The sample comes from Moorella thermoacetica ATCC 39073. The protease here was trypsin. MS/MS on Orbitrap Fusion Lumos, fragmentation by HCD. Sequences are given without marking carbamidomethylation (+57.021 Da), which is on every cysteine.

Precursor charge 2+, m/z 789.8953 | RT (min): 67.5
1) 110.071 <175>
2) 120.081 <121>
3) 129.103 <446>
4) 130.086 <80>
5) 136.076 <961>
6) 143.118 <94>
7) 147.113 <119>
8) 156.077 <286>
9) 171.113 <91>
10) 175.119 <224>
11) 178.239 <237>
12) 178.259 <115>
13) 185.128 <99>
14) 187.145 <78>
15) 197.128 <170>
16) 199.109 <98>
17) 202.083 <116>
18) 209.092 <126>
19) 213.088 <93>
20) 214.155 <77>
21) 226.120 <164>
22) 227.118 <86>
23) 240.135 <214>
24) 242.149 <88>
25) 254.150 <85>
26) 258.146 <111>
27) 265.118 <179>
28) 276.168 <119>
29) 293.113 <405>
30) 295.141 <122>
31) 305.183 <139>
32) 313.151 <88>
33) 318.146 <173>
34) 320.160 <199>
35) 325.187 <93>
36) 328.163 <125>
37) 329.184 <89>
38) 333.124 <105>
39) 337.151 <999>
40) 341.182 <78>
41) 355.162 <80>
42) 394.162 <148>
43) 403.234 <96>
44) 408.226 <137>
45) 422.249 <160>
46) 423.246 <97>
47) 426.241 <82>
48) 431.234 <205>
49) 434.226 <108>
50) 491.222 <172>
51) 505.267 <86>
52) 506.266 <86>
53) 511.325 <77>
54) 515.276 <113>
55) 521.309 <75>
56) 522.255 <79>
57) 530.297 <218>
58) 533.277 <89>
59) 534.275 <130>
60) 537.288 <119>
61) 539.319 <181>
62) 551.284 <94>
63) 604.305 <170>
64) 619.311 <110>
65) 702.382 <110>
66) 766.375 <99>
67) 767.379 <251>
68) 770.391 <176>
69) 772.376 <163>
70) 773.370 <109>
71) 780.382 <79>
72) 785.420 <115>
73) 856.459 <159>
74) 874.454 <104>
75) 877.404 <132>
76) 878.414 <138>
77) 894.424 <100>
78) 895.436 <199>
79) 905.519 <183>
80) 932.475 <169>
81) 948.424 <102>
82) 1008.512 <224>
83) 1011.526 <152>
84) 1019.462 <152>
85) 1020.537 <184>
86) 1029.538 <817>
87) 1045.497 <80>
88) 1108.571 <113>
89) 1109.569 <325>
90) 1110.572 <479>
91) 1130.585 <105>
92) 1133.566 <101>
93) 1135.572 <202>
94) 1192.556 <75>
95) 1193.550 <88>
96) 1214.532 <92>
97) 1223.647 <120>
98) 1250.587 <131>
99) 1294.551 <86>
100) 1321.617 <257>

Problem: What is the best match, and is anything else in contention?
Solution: GVYETPGGTILYTAH (confident)

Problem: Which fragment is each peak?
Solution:
- y1, 156.08
- y2, 227.12
- y3, 328.16
- y4, 491.22
- y5, 604.31
- y9, 932.48
- y10, 1029.54
- y10^2+, 515.28
- y11, 1130.59
- b3, 320.16
- y10-18, 1011.53
- y10-18^2+, 506.27
- a2, 129.10
- int(TPGG), 313.15
- int(GGTI), 329.18
- int(YET), 394.16
- int(PGGTIL), 539.32
- imm. H, 110.07
- imm. Y, 136.08

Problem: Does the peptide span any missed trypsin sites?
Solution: None were missed.

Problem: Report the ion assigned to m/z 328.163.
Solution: m/z: 328.163 | Ion: y3 | Description: the last 3 residues (TAH), charge 1+

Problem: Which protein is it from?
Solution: Argininosuccinate synthase (argG, Q2RG67), residues 276 to 290; the same sequence is also encoded elsewhere (other genes: 1).

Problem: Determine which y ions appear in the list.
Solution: y1, y2, y3, y4, y5, y9, y10 and y11.